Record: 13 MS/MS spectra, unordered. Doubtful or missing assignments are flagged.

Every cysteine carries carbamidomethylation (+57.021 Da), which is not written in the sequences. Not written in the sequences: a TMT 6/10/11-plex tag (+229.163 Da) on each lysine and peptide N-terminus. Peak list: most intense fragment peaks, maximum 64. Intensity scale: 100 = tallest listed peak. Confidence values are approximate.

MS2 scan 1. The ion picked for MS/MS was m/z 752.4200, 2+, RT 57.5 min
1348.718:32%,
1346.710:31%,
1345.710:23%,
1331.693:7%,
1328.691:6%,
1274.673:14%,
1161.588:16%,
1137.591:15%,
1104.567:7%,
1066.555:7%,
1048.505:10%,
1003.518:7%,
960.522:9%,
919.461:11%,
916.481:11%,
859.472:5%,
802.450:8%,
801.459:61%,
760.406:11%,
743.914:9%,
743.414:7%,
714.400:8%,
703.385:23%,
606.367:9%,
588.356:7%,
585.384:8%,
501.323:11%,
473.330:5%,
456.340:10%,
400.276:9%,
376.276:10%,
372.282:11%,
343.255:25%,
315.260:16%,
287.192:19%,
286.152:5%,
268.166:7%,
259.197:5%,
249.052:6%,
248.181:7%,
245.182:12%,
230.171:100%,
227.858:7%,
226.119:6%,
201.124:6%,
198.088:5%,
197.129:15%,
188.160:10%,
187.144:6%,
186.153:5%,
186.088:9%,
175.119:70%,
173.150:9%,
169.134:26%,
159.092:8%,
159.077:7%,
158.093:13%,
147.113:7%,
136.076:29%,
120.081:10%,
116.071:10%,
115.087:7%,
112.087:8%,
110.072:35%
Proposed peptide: LIETNGSNGTLR, fair
Matched peaks:
ion	m/z
y(1) +R	175.119
y(9)	919.461
y(10) +E	1048.505
y(11) +I	1161.588
b(1) +L	343.255
b(2) +I	456.340
b(3) +E	585.384
y(1)-NH3	158.093
a(1)	315.260
precursor-H2O²⁺	743.414
precursor-NH3²⁺	743.914
immonium R-NH3	112.087
cleaved tag	230.171

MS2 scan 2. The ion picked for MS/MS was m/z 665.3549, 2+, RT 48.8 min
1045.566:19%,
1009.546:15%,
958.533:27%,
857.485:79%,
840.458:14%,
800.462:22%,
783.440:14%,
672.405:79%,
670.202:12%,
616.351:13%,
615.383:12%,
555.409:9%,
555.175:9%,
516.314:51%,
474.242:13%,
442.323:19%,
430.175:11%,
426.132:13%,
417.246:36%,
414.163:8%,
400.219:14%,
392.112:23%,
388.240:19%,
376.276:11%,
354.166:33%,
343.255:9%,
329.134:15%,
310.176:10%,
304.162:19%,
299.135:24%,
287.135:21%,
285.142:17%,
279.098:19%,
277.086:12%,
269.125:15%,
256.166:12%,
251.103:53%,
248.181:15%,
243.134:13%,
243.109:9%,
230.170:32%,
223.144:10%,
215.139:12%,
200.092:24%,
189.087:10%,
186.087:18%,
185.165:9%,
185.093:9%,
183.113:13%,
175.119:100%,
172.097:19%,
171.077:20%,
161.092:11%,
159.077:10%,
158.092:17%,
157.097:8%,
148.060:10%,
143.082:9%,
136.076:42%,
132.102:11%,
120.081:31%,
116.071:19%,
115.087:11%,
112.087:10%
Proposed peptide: no confident match

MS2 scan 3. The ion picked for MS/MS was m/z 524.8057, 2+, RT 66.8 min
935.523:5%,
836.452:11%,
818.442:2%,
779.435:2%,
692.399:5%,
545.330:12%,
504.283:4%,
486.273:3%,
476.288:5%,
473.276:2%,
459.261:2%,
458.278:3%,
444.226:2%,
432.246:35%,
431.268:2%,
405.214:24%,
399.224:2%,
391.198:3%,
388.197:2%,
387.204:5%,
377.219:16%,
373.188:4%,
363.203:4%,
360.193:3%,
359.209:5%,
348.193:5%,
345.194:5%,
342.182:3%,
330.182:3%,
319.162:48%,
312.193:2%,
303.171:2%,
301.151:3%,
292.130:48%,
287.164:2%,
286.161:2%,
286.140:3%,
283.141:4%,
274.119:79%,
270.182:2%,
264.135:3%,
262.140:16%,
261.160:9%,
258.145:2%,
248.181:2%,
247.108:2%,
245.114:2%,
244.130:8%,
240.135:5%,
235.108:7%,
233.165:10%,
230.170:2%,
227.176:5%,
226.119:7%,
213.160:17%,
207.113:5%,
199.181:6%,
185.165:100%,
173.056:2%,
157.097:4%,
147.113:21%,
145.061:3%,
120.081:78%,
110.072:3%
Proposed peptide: unknown

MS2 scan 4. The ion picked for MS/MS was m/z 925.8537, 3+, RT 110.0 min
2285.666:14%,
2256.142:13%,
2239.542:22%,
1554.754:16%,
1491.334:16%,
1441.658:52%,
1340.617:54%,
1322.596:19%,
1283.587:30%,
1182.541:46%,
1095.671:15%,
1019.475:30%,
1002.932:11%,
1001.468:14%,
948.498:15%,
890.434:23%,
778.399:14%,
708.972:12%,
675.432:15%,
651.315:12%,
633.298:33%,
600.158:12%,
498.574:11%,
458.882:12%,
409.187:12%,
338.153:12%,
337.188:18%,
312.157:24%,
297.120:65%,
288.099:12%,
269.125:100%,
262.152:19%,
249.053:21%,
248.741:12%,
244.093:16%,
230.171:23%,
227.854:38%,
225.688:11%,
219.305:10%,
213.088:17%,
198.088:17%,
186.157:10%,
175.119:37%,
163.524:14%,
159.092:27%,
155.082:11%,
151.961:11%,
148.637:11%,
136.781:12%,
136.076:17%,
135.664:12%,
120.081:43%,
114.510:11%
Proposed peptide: none found

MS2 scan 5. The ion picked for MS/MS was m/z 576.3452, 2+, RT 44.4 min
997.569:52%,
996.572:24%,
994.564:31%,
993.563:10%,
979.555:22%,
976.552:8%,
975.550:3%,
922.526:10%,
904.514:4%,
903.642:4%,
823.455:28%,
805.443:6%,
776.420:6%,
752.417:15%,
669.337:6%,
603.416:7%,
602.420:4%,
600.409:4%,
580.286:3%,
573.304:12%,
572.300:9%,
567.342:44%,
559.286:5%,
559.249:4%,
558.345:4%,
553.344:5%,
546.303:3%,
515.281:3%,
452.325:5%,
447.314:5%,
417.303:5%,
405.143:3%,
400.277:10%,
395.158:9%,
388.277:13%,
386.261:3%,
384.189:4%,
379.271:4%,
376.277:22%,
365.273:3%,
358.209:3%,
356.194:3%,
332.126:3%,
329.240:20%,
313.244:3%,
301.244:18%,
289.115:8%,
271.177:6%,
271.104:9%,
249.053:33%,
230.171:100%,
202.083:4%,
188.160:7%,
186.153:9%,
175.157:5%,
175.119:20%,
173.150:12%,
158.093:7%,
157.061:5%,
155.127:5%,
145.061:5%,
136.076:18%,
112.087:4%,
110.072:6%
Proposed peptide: VAASSMK, tentative
Matched peaks:
ion	m/z
y(1) +K	376.277
y(5)	752.417
y(6) +A	823.455
b(1) +V	329.240
b(2) +A	400.277
b(4) +AS	558.345
b(6) +SM	776.420
y(6)-H2O	805.443
a(1)	301.244
precursor-H2O²⁺	567.342
cleaved tag	230.171

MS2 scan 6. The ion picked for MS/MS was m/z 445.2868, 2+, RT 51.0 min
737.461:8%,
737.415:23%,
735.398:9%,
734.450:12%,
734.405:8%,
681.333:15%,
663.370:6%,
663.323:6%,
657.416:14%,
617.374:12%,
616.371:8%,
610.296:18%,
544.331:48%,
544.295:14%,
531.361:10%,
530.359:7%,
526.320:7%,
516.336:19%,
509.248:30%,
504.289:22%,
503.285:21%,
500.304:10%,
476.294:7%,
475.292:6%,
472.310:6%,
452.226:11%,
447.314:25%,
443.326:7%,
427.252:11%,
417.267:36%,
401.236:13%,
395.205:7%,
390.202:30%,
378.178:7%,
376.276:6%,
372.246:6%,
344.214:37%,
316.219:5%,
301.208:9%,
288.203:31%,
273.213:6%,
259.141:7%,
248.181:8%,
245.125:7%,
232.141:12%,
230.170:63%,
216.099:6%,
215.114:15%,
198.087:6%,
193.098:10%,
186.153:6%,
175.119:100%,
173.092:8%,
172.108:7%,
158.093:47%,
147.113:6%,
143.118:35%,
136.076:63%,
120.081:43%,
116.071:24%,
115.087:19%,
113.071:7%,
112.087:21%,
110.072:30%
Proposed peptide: no confident match

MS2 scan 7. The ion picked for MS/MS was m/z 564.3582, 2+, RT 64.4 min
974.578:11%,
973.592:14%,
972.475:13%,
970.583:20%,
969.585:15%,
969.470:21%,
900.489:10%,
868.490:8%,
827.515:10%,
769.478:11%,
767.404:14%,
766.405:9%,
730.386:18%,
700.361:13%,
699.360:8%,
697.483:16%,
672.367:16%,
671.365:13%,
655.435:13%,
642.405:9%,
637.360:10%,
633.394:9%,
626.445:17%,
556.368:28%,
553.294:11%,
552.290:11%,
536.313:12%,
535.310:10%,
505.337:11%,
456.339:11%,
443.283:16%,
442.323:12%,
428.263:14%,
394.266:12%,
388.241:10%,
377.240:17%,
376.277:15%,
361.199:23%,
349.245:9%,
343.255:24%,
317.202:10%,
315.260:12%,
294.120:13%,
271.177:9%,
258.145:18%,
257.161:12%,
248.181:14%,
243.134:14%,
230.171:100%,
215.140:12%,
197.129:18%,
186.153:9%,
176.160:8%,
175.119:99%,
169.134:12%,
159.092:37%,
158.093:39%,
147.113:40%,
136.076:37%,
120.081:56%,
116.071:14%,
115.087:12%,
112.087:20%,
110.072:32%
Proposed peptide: AAAIVNAIR, good
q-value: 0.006
Matched peaks:
ion	m/z
y(1) +R	175.119
y(8)	827.515
b(3) +AAA	443.283
b(4) +I	556.368
b(5) +V	655.435
b(6) +N	769.478
y(1)-NH3	158.093
y(2)-NH3	271.177
immonium R-NH3	112.087
cleaved tag	230.171

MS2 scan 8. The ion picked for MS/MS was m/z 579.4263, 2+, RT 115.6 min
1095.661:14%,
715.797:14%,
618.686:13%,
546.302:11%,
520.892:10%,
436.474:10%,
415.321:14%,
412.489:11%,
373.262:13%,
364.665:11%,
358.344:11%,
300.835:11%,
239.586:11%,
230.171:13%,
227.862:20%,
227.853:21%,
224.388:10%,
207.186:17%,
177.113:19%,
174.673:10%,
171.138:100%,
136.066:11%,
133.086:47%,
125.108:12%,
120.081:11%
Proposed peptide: none found

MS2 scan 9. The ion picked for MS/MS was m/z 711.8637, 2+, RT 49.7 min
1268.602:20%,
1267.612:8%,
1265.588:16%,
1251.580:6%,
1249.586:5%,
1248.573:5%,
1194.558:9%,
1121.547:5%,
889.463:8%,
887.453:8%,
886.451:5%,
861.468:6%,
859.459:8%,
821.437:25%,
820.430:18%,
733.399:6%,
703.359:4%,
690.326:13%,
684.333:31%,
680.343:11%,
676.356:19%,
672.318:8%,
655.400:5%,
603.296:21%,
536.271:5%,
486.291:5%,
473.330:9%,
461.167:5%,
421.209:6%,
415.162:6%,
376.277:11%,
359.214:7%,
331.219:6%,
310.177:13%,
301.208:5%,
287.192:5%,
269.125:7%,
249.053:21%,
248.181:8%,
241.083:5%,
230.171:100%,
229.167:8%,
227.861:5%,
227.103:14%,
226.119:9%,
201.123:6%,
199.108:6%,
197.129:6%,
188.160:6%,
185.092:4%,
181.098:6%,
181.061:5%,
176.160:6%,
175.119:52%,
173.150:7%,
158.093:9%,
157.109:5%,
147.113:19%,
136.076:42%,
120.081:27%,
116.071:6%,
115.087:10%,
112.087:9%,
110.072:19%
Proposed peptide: GNSDSPVFSQR, fair
Matched peaks:
ion	m/z
y(1) +R	175.119
y(6)	733.399
y(7) +S	820.430
b(1) +G	287.192
b(4) +NSD	603.296
b(5) +S	690.326
b(7) +PV	886.451
y(1)-H2O	157.109
y(1)-NH3	158.093
b(5)-H2O	672.318
immonium R-NH3	112.087
immonium F	120.081
cleaved tag	230.171

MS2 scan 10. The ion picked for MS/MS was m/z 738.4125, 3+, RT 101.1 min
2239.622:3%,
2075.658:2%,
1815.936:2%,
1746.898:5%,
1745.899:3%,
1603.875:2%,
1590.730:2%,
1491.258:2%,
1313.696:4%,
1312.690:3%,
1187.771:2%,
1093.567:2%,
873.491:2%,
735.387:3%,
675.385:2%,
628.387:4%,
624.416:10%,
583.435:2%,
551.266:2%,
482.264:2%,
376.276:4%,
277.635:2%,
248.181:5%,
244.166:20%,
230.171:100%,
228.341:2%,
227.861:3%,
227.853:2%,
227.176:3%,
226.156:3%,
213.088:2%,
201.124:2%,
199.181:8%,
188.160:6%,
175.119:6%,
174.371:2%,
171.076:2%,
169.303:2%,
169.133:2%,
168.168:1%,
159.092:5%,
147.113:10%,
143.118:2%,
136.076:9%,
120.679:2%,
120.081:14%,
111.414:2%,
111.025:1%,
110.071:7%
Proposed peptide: no confident match

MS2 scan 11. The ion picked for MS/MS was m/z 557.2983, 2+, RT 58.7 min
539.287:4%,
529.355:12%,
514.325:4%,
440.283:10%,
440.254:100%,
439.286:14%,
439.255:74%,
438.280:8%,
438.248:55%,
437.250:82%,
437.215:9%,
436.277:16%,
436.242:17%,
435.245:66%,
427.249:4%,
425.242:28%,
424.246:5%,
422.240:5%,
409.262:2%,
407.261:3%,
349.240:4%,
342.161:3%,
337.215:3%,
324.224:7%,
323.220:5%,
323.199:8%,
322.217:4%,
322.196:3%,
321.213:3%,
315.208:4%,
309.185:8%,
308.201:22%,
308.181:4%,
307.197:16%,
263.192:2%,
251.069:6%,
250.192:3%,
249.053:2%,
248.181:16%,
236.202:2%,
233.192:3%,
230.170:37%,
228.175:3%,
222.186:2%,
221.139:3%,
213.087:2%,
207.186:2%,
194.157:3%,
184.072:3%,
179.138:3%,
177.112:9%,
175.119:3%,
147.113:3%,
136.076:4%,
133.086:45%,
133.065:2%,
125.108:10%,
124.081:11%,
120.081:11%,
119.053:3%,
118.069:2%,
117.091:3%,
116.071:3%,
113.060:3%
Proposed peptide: no confident match

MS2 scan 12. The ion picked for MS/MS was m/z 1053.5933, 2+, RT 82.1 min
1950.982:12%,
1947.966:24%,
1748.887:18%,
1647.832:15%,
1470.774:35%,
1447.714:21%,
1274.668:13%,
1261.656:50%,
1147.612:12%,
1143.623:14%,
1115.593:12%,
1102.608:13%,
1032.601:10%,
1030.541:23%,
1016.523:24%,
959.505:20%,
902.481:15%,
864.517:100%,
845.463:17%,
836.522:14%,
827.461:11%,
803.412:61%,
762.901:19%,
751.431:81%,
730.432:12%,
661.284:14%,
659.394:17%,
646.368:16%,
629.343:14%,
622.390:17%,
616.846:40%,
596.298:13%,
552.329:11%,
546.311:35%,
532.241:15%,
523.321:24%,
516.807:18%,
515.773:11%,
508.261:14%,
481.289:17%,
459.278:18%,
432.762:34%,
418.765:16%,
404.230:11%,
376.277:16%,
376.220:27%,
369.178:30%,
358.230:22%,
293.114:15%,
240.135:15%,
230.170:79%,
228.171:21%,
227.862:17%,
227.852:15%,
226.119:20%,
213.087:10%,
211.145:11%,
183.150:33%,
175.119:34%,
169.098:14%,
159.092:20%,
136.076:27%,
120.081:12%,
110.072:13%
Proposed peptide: unknown

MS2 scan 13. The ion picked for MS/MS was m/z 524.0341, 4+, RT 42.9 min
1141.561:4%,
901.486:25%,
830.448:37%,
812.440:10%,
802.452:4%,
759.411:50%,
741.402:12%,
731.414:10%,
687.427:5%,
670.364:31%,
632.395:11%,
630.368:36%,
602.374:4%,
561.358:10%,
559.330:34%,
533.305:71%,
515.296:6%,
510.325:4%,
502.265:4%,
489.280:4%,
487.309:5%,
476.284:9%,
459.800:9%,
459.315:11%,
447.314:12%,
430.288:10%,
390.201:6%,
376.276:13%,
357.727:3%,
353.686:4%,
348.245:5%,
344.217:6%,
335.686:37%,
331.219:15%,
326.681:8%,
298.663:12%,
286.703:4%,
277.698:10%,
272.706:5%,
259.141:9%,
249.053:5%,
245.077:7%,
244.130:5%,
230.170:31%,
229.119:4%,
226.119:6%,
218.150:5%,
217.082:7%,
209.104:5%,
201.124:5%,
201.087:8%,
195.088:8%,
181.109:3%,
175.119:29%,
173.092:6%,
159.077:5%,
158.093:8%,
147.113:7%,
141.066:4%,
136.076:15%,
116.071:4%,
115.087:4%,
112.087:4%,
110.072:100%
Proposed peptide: SPTPERPPQPAM[Oxidation]ERVR, tentative
Matched peaks:
ion	m/z
y(1) +R	175.119
y(3) +RV	430.288
y(4) +E	559.330
y(5)²⁺ +M[Oxidation]	353.686
b(3) +SPT	515.296
b(5) +PE	741.402
y(1)-NH3	158.093
a(3)	487.309
immonium R-NH3	112.087
cleaved tag	230.170

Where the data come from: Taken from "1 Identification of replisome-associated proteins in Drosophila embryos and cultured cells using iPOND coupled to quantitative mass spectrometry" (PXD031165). Organism of origin: Drosophila melanogaster. iPOND (isolation of proteins on nascent DNA) coupled to TMT quantitative proteomics was used to identify replication fork-associated proteins in post-MZT Drosophila embryos and cultured S2 cells. EdU pulse-labelled samples were compared with thymidine chase controls across biological replicates multiplexed in one TMT experiment per system. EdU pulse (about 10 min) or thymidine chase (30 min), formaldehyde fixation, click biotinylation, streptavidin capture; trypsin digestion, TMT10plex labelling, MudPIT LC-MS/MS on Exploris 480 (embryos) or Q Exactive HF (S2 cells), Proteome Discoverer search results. Conditions of this sample: extract: iPOND streptavidin pull-down of EdU-labelled nascent chromatin; multiplexed conditions: EdU pulse and thymidine chase replicates. Protease used: trypsin. The data were collected using HCD fragmentation.